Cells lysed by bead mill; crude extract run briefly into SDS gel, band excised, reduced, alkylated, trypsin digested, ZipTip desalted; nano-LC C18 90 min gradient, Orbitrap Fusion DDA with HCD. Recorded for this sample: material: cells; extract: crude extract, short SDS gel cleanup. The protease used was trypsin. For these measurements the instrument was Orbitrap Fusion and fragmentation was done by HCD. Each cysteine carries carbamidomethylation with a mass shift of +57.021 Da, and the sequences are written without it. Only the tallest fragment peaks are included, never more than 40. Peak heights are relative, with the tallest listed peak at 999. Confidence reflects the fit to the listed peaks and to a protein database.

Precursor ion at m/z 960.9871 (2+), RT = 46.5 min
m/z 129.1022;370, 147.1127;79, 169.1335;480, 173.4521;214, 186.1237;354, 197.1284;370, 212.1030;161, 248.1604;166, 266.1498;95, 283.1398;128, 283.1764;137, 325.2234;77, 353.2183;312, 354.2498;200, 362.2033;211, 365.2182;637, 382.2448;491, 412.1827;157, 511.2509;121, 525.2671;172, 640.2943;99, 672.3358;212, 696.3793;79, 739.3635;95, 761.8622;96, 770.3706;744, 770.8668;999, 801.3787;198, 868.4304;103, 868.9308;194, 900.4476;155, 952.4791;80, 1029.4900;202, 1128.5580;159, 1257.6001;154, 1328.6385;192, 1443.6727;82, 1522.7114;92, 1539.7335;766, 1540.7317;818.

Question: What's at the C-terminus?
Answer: Lysine, written K.

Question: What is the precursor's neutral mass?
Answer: Neutral mass = 2 × (m/z − 1.00728) = 1919.960 Da.

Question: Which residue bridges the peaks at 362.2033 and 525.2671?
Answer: The step is 163.0638; tyrosine (Y) has residue mass 163.0633 and matches it.

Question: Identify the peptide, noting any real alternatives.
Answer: GKPVPNAEVEVEFYNTK
Confidence: 0.99

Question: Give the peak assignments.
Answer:
- 129.10: y1-H2O
- 147.11: y1
- 169.13: int. PV-CO
- 186.12: b2
- 197.13: int. PV
- 212.10: int. PN
- 248.16: y2
- 266.15: b3-NH3
- 283.14: int. PNA
- 283.18: b3
- 325.22: int. KPV
- 354.25: a4
- 362.20: y3
- 365.22: b4-NH3
- 382.24: b4
- 412.18: int. PNAE
- 511.25: int. PNAEV
- 525.27: y4
- 640.29: int. PNAEVE
- 672.34: y5
- 761.86: y13-NH3²⁺
- 770.37: y13²⁺
- 770.87: y13²⁺ 13C
- 801.38: y6
- 868.43: y15²⁺
- 868.93: y15²⁺ 13C
- 900.45: y7
- 952.48: prec-NH3²⁺
- 1029.49: y8
- 1128.56: y9
- 1257.60: y10
- 1328.64: y11
- 1522.71: y13-NH3
- 1539.73: y13
- 1540.73: y13 13C

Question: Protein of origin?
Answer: Periplasmic component of nickel/cobalt ECF transporter, NikK (SMUL_1631, A0AA86AMC1, Sulfurospirillum multivorans), residues 165 to 181.

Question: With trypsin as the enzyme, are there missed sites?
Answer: Missed cleavages: none.

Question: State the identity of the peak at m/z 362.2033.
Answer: The ion at m/z 362.2033 is y3, corresponding to the last 3 residues (NTK), charge 1+.